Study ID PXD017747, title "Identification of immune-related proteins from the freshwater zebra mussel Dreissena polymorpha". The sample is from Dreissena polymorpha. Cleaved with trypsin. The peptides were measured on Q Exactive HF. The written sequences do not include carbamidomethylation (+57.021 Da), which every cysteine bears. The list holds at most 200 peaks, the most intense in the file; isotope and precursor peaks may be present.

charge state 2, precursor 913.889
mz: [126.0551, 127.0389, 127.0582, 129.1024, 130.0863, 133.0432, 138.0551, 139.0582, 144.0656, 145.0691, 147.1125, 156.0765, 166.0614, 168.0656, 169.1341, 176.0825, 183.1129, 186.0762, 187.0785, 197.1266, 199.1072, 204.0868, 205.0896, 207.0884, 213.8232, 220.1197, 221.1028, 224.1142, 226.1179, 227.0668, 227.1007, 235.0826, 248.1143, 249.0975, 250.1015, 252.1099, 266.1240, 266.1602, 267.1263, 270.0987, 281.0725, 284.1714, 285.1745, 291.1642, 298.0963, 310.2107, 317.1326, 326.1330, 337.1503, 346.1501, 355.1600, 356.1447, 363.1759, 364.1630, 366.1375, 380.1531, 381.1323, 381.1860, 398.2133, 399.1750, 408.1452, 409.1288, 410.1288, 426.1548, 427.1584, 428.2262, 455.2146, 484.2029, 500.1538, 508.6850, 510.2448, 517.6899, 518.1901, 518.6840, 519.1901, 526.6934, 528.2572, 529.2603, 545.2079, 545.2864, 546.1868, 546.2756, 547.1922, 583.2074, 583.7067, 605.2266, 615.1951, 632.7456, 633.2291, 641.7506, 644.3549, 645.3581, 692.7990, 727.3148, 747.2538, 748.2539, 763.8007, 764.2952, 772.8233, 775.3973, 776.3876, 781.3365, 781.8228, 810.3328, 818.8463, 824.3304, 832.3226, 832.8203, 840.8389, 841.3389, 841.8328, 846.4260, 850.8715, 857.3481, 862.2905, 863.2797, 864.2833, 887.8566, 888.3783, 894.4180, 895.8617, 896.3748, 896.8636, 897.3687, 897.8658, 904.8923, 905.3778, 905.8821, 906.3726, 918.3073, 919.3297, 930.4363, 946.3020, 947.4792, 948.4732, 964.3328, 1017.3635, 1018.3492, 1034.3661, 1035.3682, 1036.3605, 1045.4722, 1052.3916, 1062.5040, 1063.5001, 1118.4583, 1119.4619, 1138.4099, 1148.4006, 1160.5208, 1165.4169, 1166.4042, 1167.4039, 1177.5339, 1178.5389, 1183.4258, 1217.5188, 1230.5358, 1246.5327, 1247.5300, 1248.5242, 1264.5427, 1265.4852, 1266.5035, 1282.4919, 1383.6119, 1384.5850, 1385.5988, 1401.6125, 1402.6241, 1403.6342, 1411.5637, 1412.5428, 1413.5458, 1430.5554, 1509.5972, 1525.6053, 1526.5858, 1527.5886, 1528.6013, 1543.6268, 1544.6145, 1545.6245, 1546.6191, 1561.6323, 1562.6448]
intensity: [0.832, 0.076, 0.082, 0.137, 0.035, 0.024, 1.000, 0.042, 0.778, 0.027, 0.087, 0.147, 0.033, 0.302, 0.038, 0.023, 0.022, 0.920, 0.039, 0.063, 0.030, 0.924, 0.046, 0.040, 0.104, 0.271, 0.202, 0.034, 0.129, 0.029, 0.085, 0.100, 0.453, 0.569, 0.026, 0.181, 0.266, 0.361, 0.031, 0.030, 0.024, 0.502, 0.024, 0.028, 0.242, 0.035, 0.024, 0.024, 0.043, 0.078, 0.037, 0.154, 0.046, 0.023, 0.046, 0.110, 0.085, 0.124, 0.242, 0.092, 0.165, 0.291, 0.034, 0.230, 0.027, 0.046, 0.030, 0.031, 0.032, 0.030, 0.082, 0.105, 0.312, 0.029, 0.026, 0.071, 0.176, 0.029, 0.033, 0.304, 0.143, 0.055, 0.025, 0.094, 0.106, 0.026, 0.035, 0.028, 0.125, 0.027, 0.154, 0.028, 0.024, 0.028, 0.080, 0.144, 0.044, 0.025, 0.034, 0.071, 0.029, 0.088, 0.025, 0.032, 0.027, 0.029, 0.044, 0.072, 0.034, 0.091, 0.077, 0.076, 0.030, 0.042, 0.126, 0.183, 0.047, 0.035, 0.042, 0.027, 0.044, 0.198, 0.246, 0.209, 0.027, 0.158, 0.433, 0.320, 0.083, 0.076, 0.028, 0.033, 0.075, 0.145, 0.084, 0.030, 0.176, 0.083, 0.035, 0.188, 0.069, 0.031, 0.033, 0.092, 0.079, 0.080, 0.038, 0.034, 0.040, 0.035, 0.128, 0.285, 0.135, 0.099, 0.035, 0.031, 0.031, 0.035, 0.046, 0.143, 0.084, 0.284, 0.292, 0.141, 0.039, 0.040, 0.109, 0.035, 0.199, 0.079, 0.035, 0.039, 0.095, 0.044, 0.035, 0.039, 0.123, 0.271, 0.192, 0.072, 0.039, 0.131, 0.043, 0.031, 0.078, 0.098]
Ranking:
  QHCHSDDTAMVFNHK - confident, 99%
Mods: only the fixed ones; Molecular formula: C75H111N25O25S2; Theoretical neutral mass: 1825.7624 Da; Intensity explained: 55%; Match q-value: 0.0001; From protein: Reelin (DPMN_004902, A0A9D4RW06); Position in protein: 491-505; Protein's organism: Dreissena polymorpha; Measured neutral mass: 1825.763 Da; Order not fixed by the main ion series: Q1-H2
Labelled peaks: 129.1024 = y1-H2O, 130.0863 = y1-NH3, 133.0432 = immonium C(cam), 147.1125 = y1, 224.1142 = internal-NH-CO, 248.1143 = b2-H2O, 249.0975 = b2-NH3, 250.1015 = b2-NH3 isotope, 252.1099 = internal-NH, 266.1240 = b2, 266.1602 = y2-H2O, 267.1263 = b2 isotope, 284.1714 = y2, 285.1745 = y2 isotope, 298.0963 = internal-HC, 381.1860 = y3-NH3, 398.2133 = y3, 399.1750 = internal-FNH, 408.1452 = b3-H2O, 409.1288 = b3-NH3, 410.1288 = b3-NH3 isotope, 426.1548 = b3, 427.1584 = b3 isotope, 500.1538 = internal-CHSD, 517.6899 = b9-H2O 2+, 518.1901 = b9-NH3 2+, 526.6934 = b9 2+, 528.2572 = y4-NH3, 529.2603 = y4-NH3 isotope, 545.2079 = b4-H2O, 545.2864 = y4, 546.1868 = b4-NH3, 547.1922 = b4-NH3 isotope, 583.2074 = b10-H2O 2+, 583.7067 = b10-NH3 2+, 632.7456 = b11-H2O 2+, 633.2291 = b5-NH3, 641.7506 = b11 2+, 644.3549 = y5, 645.3581 = y5 isotope, 692.7990 = y12-NH3 2+, 747.2538 = b6-H2O, 748.2539 = b6-NH3, 763.8007 = b13-NH3 2+, 764.2952 = b13-NH3 2+ isotope, 772.8233 = y13-NH3 2+, 775.3973 = y6, 781.3365 = y13 2+, 832.3226 = b14-NH3 2+, 832.8203 = b14-NH3 2+ isotope, 840.8389 = b14 2+, 841.3389 = y14-NH3 2+, 846.4260 = y7, 862.2905 = b7-H2O, 863.2797 = b7-NH3, 864.2833 = b7-NH3 isotope, 904.8923 = prec-H2O 2+, 905.3778 = prec-NH3 2+, 905.8821 = prec-NH3 2+ isotope, 930.4363 = y8-NH3, 947.4792 = y8, 964.3328 = b8-NH3, 1034.3661 = b9-H2O, 1035.3682 = b9-NH3, 1045.4722 = y9-NH3, 1052.3916 = b9, 1062.5040 = y9, 1063.5001 = y9 isotope, 1160.5208 = y10-NH3, 1165.4169 = b10-H2O, 1166.4042 = b10-NH3, 1167.4039 = b10-NH3 isotope, 1177.5339 = y10, 1178.5389 = y10 isotope, 1183.4258 = b10, 1246.5327 = y11-H2O, 1247.5300 = y11-NH3, 1248.5242 = y11-NH3 isotope, 1264.5427 = y11, 1265.4852 = b11-NH3, 1282.4919 = b11, 1383.6119 = y12-H2O, 1384.5850 = y12-NH3, 1385.5988 = y12-NH3 isotope, 1401.6125 = y12, 1402.6241 = y12 isotope, 1403.6342 = y12 2nd isotope, 1411.5637 = b12-H2O, 1412.5428 = b12-NH3, 1413.5458 = b12-NH3 isotope, 1525.6053 = b13-H2O, 1526.5858 = b13-NH3, 1527.5886 = b13-NH3 isotope, 1528.6013 = b13-NH3 2nd isotope, 1543.6268 = b13, 1544.6145 = y13-NH3, 1545.6245 = y13-NH3 isotope, 1546.6191 = y13-NH3 2nd isotope, 1561.6323 = y13, 1562.6448 = y13 isotope